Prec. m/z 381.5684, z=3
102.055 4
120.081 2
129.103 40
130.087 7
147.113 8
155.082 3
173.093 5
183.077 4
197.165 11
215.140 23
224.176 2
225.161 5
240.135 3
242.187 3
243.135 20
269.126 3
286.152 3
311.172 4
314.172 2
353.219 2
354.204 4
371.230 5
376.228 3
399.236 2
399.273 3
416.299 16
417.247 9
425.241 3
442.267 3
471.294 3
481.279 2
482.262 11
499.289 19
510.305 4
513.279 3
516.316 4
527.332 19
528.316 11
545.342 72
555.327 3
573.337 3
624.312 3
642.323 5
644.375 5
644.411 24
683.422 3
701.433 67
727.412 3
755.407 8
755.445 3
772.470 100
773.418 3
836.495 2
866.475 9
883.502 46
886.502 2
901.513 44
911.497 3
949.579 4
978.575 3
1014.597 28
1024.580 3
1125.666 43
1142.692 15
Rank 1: KLEAGVERIK - 99%
Mods: none | Molecular formula: C50H91N15O15 | Calculated mass: 1141.6819 Da | Precursor error: +1.3 ppm | Protein: Guanine nucleotide-binding protein G(I)/G(S)/G(O) subunit gamma-10 (GNG10, P50151) | Species: Homo sapiens | Observed mass: 1141.683 Da
Assigned peaks: E immonium (102.055), y1-H2O (129.103), y1-NH3 (130.087), y1 (147.113), int. LE-CO (215.140), b2-H2O (224.176), b2-NH3 (225.161), b2 (242.187), int. LE (243.135), int. ER (286.152), int. LEA (314.172), b3-H2O (353.219), b3-NH3 (354.204), b3 (371.230), int. ERI (399.236), y3-NH3 (399.273), y3 (416.299), b4-NH3 (425.241), b4 (442.267), a5 (471.294), b5-H2O (481.279), b5-NH3 (482.262), b5 (499.289), y4-H2O (527.332), y4-NH3 (528.316), y4 (545.342), y5 (644.411), y6-H2O (683.422), y6 (701.433), y7-NH3 (755.445), y7 (772.470), b8-NH3 (866.475), b8 (883.502), y8 (901.513), b9-H2O (978.575), y9 (1014.597), precursor (1142.692)

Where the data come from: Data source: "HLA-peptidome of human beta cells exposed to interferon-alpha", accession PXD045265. The sample was prepared from Homo sapiens. Immunopeptidomics of the human ECN90 beta-cell line, resting or exposed to interferon-alpha, to see how the cytokine changes the HLA class I peptide repertoire. Only interferon-alpha-treated runs are present in this subset, with biological replicates split into odd and even HPLC fractions. Recorded for this sample: strain: ECN90 beta-cell line; material: pancreatic beta cells; treatment: interferon-alpha; fraction: even HPLC fractions pool. Undigested sample; no protease applied. MS/MS acquired on Q Exactive HF.